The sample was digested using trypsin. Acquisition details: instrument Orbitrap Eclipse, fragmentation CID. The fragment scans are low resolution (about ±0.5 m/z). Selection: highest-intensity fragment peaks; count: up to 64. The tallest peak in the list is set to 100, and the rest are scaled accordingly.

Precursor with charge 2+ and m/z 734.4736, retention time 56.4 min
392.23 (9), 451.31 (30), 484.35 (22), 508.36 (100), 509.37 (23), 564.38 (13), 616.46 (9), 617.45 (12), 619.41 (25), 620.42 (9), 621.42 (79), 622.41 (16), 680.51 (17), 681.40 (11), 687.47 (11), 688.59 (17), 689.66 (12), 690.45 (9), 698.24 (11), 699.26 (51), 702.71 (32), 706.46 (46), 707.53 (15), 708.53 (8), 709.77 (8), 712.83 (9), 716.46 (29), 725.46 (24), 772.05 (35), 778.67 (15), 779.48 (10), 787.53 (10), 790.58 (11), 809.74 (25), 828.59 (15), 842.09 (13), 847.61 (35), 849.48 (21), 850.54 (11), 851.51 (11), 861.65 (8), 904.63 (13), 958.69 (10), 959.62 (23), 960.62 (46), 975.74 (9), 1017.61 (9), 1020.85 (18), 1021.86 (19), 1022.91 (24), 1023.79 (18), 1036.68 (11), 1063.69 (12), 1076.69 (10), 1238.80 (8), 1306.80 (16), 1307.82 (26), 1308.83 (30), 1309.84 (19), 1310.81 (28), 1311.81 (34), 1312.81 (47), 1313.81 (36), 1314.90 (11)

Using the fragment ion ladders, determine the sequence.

The precursor has m/z 734.4736 and charge 2+, which gives a neutral mass of 1466.933 Da.

From the C-terminus, the y series, with water plus one proton (19.018) as its origin:
y1 451.31: +432.29 = K(+304.21)
y2 508.36: +57.05 = G
y3 621.42: +113.06 = L/I
y5 847.61: +226.19 = a gap, perhaps E + P, or L/I + L/I
y6 904.63: +57.02 = G
y7 975.74: +71.11 = A
y8 1076.69: +100.95 = T
Intact peptide (MH+) less the final y ion: 391.25 = S with the terminal +304.21

Series: b; read from: N-terminus; start: a proton (1.007):
b1 392.23: +391.22 = S with the terminal +304.21
b3 564.38: +172.15 = a gap, perhaps A + T, or D + G
b 960.62: +396.24 = residues left unassigned
b 1017.61: +56.99 = G
MH+ minus water minus the last b ion: 432.32 = K(+304.21)

The steps fix (tmtpro)-STAG[226.19]LGK(tmtpro), where a mass stands for residues that they leave open. I and L are not distinguished.

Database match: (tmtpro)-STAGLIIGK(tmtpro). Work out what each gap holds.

The gap of 226.19 is LI, calculated 226.168.
The whole peptide comes to 1466.932 Da, against 1466.933 measured.

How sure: firm, 99%
Fragment ions: b1 392.23 | y1 451.31 | y2 508.36 | y2 M+1 509.37 | b3 564.38 | y3 621.42 | y3 M+1 622.41 | b5-H2O 716.46 | precursor-H2O^2 725.46 | y5 847.61 | y6 904.63 | y7-NH3 958.69 | b7 960.62 | y7 975.74 | b8 1017.61 | y8 1076.69